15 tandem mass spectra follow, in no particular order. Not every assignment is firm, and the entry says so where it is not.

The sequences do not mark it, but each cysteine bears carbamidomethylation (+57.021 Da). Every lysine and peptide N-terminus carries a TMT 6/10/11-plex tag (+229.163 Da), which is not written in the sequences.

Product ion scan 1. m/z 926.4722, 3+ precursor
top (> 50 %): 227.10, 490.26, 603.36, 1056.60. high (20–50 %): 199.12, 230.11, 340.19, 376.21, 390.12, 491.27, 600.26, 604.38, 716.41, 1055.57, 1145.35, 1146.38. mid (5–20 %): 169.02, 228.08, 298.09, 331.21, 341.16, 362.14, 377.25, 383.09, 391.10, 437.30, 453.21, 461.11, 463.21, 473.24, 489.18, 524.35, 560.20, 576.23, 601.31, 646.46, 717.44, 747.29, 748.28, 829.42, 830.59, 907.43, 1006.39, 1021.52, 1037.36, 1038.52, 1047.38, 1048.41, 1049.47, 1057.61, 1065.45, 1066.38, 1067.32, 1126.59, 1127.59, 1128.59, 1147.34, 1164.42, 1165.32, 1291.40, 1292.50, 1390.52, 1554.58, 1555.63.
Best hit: TWTFCGT[+79.9663]PEYVAPEIILNK, probability 0.85 or TWT[+79.9663]FCGTPEYVAPEIILNK, probability 0.10
Same sequence; the site is what is uncertain.
Modified residues: phosphorylation on T7; Share of listed intensity explained: 41%; Cleavages seen: 9 of 18; From protein: cGMP-dependent protein kinase 1 (PRKG1, Q13976); Order not shown by the fragments: W2-C5, G6-V11, P13-E14
Peaks accounted for under the best match: 331.21 = b1, 376.21 = y1, 377.25 = y1 M+1, 463.21 = b5++, 473.24 = y2-NH3, 489.18 = a2, 490.26 = y2, 491.27 = y2 M+1, 600.26 = b3-H2O, 601.31 = b3-H2O M+1, 603.36 = y3, 604.38 = y3 M+1, 646.46 = b9-H3PO4++, 716.41 = y4, 717.44 = y4 M+1, 747.29 = b4-H2O, 829.42 = y5, 907.43 = b5-H2O, 1055.57 = y7, 1065.45 = b7-H3PO4, 1126.59 = y8, 1145.35 = b7-H2O, 1291.40 = b9-H3PO4

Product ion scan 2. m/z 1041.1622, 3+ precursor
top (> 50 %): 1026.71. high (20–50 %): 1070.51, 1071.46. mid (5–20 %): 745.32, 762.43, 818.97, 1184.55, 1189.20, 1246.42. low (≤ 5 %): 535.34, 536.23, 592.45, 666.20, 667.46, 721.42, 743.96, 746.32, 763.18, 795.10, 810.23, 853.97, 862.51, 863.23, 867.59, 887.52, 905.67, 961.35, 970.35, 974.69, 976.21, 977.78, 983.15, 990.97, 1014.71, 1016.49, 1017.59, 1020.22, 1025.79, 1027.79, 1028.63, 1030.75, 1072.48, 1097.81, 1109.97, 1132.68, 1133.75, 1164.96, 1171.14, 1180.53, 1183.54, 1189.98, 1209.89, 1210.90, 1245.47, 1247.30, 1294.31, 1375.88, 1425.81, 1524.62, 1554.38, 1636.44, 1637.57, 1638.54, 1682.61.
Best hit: no reliable match

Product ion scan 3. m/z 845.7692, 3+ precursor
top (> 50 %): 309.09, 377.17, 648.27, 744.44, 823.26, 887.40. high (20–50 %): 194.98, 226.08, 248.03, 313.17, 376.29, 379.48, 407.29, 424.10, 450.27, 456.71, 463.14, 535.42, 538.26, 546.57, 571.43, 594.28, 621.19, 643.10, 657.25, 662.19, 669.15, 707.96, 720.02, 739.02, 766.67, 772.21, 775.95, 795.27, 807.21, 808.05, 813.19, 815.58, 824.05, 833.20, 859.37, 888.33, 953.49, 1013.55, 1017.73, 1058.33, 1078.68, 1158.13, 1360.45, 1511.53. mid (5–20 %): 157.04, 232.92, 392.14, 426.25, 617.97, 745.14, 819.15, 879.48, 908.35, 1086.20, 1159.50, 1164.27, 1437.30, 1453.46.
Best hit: M[+15.9949]PSTPQPPNTAGTVS[+79.9663]PTGIK, probability 0.95
Modified residues: oxidation on M1 and phosphorylation on S15; Share of listed intensity explained: 27%; Cleavages seen: 5 of 19; From protein: Transcription factor SOX-6 (SOX6, P35712); Order not shown by the fragments: P2-T4, P5-Q6, P7-S15, P16-I19
Peaks accounted for: 376.29 = y1, 377.17 = b1, 407.29 = y6-H3PO4++, 456.71 = y7-H3PO4++ or y6++, 571.43 = y10-H3PO4++, 662.19 = b4, 744.44 = y5, 813.19 = p-H3PO4+++, 859.37 = a6, 887.40 = b6, 888.33 = b6 M+1, 1013.55 = y8-H3PO4

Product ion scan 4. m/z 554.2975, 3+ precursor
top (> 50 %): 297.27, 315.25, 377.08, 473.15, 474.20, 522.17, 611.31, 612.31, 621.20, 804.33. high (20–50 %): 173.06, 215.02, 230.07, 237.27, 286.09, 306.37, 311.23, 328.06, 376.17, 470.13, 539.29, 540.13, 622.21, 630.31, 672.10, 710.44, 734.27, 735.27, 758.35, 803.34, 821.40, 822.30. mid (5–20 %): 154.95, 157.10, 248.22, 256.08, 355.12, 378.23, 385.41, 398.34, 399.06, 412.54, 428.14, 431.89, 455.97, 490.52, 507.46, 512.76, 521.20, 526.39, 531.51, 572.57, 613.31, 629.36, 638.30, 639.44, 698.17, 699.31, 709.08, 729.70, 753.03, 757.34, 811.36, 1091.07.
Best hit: M[+15.9949]PFLSISS[+79.9663]PK, probability 0.75 or M[+15.9949]PFLSIS[+79.9663]SPK, probability 0.25
Same sequence; the site is what is uncertain.
From protein: Neuroblast differentiation-associated protein AHNAK (AHNAK, Q09666)
Peaks accounted for under the best match: 237.27 = y2++, 315.25 = y4-H3PO4++, 376.17 = y1, 377.08 = b1, 378.23 = b1 M+1, 473.15 = y2, 621.20 = b3, 629.36 = y4-H3PO4, 734.27 = b4, 803.34 = b5-H2O, 821.40 = b5

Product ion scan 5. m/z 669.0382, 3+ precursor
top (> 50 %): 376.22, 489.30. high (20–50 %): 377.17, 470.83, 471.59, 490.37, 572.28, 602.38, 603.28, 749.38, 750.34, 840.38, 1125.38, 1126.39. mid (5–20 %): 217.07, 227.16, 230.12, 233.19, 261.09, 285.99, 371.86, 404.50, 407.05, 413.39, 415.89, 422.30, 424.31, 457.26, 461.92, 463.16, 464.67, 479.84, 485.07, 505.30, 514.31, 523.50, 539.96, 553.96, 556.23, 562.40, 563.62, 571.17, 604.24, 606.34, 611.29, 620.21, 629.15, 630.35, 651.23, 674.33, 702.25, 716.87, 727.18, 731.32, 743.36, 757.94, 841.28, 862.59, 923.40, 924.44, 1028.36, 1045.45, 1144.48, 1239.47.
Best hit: VSS[+79.9663]SGLTDSLFILK, probability 0.40 or VSSS[+79.9663]GLTDSLFILK, probability 0.35 or VS[+79.9663]SSGLTDSLFILK, probability 0.25
Same sequence; the site is what is uncertain.
From protein: DENN domain-containing protein 1B (DENND1B, Q6P3S1)
Peaks accounted for under the best match: 376.22 = y1, 377.17 = y1 M+1, 422.30 = b7-H3PO4++, 470.83 = b7++, 479.84 = b8-H3PO4++, 489.30 = y2, 490.37 = y2 M+1, 523.50 = b9-H3PO4++, 572.28 = b4-H3PO4 or b9++, 602.38 = y3, 603.28 = y3 M+1, 629.15 = b10++ or b5-H3PO4, 702.25 = b11++, 727.18 = b5, 749.38 = y4, 750.34 = b12-H2O++, 840.38 = b6, 841.28 = b6 M+1, 862.59 = y5, 923.40 = b7-H2O, 1045.45 = b9-H3PO4

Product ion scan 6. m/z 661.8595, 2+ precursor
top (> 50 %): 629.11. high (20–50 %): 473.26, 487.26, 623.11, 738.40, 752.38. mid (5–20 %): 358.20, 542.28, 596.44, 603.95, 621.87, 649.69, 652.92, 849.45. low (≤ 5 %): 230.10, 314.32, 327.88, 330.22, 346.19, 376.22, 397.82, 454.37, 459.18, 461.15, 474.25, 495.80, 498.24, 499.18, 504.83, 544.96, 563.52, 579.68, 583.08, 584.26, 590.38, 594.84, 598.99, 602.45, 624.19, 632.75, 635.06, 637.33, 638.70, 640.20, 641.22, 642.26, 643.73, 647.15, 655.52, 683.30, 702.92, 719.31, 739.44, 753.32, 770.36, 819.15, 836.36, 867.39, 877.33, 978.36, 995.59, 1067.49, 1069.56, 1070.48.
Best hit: QEPVS[+79.9663]PK, probability 0.99
Modified residues: phosphorylation on S5; Share of listed intensity explained: 42%; Cleavages seen: 6 of 6; From protein: Nuclear receptor coactivator 2 (NCOA2, Q15596); Order not shown by the fragments: none
Peaks accounted for: 330.22 = a1, 358.20 = b1, 376.22 = y1, 459.18 = a2, 473.26 = y2, 474.25 = y2 M+1, 487.26 = b2, 542.28 = y3-H3PO4, 584.26 = b3, 640.20 = y3, 652.92 = p-H2O++, 683.30 = b4, 738.40 = y5-H3PO4, 752.38 = b5-H3PO4, 753.32 = b5-H3PO4 M+1, 836.36 = y5, 849.45 = b6-H3PO4, 867.39 = y6-H3PO4

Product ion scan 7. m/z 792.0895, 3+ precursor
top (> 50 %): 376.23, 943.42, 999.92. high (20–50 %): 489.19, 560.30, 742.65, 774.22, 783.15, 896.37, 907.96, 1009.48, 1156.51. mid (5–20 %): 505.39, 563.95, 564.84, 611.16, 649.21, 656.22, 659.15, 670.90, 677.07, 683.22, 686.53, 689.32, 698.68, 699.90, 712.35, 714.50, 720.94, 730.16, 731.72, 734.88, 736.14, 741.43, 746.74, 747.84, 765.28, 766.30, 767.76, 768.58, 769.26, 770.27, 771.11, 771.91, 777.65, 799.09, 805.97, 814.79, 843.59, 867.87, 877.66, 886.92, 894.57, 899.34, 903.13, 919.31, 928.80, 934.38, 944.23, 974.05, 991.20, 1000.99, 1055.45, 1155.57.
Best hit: ST[+79.9663]ITALLFGEDDLEALK, probability 0.55 or S[+79.9663]TITALLFGEDDLEALK, probability 0.30 or STIT[+79.9663]ALLFGEDDLEALK, probability 0.10
Same sequence; the site is what is uncertain.
From protein: Small G protein signaling modulator 3 (SGSM3, Q96HU1)
Peaks accounted for under the best match: 376.23 = y1, 489.19 = y2, 560.30 = y3, 611.16 = b3, 683.22 = y10++, 689.32 = y4, 712.35 = b4, 765.28 = b5-H2O, 783.15 = b5, 843.59 = b13++, 894.57 = b15-H3PO4++, 896.37 = b6, 907.96 = b14++, 934.38 = b15-H2O++, 943.42 = b15++, 999.92 = b16++, 1009.48 = b7, 1156.51 = b8

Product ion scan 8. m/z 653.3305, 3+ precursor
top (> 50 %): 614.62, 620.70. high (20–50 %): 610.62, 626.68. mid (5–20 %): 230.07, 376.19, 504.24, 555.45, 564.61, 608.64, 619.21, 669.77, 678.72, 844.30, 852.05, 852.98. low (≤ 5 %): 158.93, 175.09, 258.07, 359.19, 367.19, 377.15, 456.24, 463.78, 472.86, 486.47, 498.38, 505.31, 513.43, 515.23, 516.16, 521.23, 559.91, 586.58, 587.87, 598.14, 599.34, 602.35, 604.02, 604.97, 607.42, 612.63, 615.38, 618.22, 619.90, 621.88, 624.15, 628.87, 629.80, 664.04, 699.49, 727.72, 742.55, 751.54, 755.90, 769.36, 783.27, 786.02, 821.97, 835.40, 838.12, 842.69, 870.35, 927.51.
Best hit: ERPSSWS[+79.9663]SLDQK, probability 0.65 or ERPSS[+79.9663]WSSLDQK, probability 0.20 or ERPSSWSS[+79.9663]LDQK, probability 0.10
Same sequence; the site is what is uncertain.
From protein: Protein Shroom3 (SHROOM3, Q8TF72)
Peaks accounted for under the best match: 158.93 = Imm-W, 376.19 = y1, 504.24 = y2, 505.31 = y2 M+1, 515.23 = b2, 521.23 = b7-H3PO4++, 619.21 = y3, 620.70 = p-H3PO4+++, 678.72 = b10-H3PO4++

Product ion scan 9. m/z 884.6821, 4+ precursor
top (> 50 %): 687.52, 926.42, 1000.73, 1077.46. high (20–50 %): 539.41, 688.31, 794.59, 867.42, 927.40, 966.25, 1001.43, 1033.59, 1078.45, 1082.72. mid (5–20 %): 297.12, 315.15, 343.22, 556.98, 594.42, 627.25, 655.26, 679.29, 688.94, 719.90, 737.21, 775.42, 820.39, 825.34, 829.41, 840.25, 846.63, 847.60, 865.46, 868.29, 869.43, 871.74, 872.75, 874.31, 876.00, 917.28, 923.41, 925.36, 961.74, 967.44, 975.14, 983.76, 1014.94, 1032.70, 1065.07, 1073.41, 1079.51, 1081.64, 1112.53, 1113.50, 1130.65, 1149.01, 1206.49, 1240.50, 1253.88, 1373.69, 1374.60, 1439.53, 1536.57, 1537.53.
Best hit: no confident match

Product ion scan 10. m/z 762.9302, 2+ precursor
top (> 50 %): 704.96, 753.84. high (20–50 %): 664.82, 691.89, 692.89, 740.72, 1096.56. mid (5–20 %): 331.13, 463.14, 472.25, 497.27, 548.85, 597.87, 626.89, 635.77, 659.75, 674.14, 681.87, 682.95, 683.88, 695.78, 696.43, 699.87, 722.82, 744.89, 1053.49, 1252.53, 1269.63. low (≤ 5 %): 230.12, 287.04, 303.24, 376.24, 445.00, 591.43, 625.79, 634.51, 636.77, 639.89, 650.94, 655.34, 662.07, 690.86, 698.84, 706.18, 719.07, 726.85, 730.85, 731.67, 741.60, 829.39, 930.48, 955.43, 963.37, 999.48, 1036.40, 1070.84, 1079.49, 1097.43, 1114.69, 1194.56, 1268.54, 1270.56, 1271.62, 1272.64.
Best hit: TPS[+79.9663]TKPTVR, probability 0.95
Modified residues: phosphorylation on S3; Share of listed intensity explained: 35%; Cleavages seen: 4 of 8; From protein: Protein MTSS 2 (MTSS2, Q765P7); Order not shown by the fragments: P2-S3, P6-R9
Peaks accounted for: 303.24 = a1, 331.13 = b1, 472.25 = y4, 497.27 = b3-H3PO4, 548.85 = y8-H3PO4++, 597.87 = y8++, 696.43 = b4, 753.84 = p-H2O++, 829.39 = y5, 930.48 = y6, 955.43 = b5-H3PO4, 999.48 = y7-H3PO4, 1036.40 = b5-NH3, 1053.49 = b5, 1079.49 = y7-H2O, 1096.56 = y8-H3PO4, 1194.56 = y8, 1252.53 = b8-H3PO4

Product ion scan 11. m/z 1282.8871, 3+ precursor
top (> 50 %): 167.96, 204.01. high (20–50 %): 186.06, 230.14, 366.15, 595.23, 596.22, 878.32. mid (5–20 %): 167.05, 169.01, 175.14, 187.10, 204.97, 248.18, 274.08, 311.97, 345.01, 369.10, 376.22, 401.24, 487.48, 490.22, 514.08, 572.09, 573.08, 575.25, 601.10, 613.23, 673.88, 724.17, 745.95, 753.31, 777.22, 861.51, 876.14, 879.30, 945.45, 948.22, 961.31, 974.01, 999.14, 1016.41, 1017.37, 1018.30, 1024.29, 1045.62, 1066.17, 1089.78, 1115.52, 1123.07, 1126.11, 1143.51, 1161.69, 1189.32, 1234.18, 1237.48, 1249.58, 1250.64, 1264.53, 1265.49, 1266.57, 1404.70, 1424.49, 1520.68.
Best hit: no reliable match

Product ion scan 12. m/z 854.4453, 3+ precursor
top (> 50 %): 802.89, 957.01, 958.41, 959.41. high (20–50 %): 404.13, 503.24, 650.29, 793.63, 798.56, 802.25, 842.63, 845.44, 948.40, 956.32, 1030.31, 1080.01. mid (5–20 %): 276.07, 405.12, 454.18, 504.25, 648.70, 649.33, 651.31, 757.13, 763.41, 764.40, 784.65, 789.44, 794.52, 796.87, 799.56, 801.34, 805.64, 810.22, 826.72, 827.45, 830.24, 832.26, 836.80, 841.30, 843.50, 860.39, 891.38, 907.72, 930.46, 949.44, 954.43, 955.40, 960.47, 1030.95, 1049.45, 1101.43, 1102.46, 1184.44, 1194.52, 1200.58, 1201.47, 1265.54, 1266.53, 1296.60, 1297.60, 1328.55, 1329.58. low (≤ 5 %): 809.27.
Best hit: TFS[+79.9663]TVLPQIDTTGQLFVQTR, probability 0.70 or T[+79.9663]FSTVLPQIDTTGQLFVQTR, probability 0.15 or TFST[+79.9663]VLPQIDTTGQLFVQTR, probability 0.15
Same sequence; the site is what is uncertain.
From protein: Acyl-CoA dehydrogenase family member 11 (ACAD11, Q709F0)
Peaks accounted for under the best match: 276.07 = y2, 404.13 = y3, 405.12 = y3 M+1, 503.24 = y4, 504.25 = y4 M+1, 650.29 = y5, 651.31 = y5 M+1, 757.13 = b11++, 763.41 = y6, 764.40 = y6 M+1, 798.56 = b12-H2O++, 802.89 = y14++, 845.44 = b5, 860.39 = b6-H3PO4, 891.38 = y7, 907.72 = b15-H3PO4++, 948.40 = y8, 949.44 = y8 M+1, 956.32 = b15++, 958.41 = b6, 959.41 = b6 M+1, 1030.95 = b17-H3PO4++, 1049.45 = y9, 1080.01 = b17++, 1194.52 = b19++, 1265.54 = y11, 1266.53 = y11 M+1, 1296.60 = b9

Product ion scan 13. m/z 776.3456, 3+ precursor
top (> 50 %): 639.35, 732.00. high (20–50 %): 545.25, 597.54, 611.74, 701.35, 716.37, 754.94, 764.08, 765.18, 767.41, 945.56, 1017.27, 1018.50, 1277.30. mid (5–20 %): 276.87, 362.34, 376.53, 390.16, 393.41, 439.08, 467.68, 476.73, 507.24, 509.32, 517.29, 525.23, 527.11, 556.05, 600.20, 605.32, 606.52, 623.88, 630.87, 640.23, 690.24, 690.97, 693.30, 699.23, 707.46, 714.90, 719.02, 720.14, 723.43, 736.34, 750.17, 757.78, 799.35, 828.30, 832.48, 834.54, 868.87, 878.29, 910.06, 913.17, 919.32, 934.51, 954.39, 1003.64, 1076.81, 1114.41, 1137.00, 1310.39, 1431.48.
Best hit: no confident match

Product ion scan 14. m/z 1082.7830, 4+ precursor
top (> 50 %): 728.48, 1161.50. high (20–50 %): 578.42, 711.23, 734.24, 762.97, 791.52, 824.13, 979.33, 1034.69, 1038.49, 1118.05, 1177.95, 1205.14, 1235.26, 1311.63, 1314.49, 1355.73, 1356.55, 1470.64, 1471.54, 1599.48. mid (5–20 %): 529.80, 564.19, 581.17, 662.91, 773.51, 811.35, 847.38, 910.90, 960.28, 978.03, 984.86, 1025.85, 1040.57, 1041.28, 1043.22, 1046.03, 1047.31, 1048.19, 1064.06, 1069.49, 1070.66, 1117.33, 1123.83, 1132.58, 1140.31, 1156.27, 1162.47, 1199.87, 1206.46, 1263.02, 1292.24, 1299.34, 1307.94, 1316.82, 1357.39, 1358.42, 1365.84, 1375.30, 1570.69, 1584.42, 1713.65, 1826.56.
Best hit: no peptide assigned

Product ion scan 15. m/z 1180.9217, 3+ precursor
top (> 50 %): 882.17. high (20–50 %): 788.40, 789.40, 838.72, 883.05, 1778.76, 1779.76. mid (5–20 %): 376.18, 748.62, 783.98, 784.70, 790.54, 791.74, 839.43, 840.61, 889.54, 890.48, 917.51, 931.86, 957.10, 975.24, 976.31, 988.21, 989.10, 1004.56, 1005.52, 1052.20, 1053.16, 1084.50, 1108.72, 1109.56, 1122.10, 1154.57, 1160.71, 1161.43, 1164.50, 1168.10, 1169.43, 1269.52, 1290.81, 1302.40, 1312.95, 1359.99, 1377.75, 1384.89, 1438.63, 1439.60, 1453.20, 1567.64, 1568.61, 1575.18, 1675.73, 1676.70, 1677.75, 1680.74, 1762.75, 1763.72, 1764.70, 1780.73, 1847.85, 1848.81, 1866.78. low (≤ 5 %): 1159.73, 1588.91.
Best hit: no reliable match

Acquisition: The sample originates from Homo sapiens. The study asks how the liver proteome and phosphoproteome change when chronic hepatitis C is treated with direct-acting antivirals. Paired liver biopsies from 8 patients, taken before and immediately after treatment, were TMT-labelled and analysed for global proteins and phosphopeptides. Data acquired on Orbitrap Fusion. Fragment tolerance: 0.5 m/z.